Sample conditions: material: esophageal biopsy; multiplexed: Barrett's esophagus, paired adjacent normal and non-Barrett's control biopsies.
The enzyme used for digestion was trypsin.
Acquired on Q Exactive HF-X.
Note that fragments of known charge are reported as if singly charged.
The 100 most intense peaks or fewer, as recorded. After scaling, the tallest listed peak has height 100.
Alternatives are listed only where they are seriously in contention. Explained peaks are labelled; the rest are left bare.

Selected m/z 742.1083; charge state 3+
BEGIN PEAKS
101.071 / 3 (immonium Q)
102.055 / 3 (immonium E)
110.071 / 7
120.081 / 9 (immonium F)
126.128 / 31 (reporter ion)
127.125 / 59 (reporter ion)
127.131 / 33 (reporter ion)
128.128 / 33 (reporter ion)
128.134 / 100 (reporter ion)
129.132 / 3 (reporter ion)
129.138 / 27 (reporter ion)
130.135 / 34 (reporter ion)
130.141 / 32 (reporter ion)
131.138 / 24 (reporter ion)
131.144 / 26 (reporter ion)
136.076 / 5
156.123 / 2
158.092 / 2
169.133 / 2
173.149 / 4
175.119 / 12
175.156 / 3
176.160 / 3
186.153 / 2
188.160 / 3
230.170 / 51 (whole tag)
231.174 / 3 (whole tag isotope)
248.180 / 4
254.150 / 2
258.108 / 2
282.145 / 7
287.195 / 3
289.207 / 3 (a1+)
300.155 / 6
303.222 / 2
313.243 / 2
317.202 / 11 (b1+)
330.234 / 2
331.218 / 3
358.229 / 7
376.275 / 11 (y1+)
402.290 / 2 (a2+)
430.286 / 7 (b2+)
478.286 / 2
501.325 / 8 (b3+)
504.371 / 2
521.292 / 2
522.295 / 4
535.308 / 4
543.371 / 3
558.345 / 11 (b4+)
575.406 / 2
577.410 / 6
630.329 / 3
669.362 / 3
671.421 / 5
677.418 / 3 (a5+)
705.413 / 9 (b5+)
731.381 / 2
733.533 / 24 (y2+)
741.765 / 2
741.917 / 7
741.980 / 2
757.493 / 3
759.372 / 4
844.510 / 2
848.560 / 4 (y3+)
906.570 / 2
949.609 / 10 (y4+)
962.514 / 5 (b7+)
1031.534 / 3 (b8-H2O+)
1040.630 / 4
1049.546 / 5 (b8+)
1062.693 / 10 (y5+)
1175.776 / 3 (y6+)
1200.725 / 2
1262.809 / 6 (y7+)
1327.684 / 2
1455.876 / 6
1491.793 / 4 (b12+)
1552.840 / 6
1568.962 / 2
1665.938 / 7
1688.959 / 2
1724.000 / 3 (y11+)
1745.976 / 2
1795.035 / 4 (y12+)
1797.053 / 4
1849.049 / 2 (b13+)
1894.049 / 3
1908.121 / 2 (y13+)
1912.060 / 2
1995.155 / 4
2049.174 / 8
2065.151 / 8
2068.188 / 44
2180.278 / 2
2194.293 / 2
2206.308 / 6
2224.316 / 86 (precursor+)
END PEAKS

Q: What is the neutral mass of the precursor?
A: The value is 2223.303 Da, the product of (m/z − 1.00728) and 3.

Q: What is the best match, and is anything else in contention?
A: {"(tmt)-SLAGFQESILTDK(tmt)K(tmt)": "confident"}

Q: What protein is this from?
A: Conserved oligomeric Golgi complex subunit 7 (COG7, P83436), residues 509 to 522.

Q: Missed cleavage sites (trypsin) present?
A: Count: 1. Location: after K13.